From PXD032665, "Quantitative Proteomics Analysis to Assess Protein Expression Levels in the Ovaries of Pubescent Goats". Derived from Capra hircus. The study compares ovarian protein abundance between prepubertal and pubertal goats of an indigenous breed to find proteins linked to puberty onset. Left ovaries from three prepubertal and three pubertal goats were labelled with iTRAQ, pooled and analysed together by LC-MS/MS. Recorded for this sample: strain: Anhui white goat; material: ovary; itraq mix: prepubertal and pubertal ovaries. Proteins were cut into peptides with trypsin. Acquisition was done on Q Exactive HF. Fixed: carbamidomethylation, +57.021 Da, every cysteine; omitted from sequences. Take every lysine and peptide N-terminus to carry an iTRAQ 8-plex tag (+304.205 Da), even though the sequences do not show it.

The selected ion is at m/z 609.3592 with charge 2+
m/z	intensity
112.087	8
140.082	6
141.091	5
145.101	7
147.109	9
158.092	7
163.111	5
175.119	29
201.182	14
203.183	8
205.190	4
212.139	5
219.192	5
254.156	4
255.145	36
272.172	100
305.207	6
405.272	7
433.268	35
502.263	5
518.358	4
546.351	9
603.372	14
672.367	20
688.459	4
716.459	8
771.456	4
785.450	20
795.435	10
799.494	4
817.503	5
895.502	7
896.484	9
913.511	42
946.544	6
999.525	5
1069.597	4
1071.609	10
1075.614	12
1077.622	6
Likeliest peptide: QLGLTEPR
Estimated probability: 0.99
Modifications: only the fixed ones
Chemical formula: C46[13C]7H92N15[15N]O16
Mass error: -3.6 ppm
Share of listed intensity explained: 62%
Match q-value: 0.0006
Measured neutral mass: 1216.704 Da
Residues whose order the peaks leave open: none
Ion assignments:
- 175.119: y1
- 272.172: y2
- 502.263: y4
- 672.367: y6
- 785.450: y7
- 433.268: b1
- 546.351: b2
- 603.372: b3
- 716.459: b4
- 817.503: b5
- 946.544: b6
- 158.092: y1-NH3
- 255.145: y2-NH3
- 799.494: b5-H2O
- 405.272: a1
- 518.358: a2
- 112.087: imm R-NH3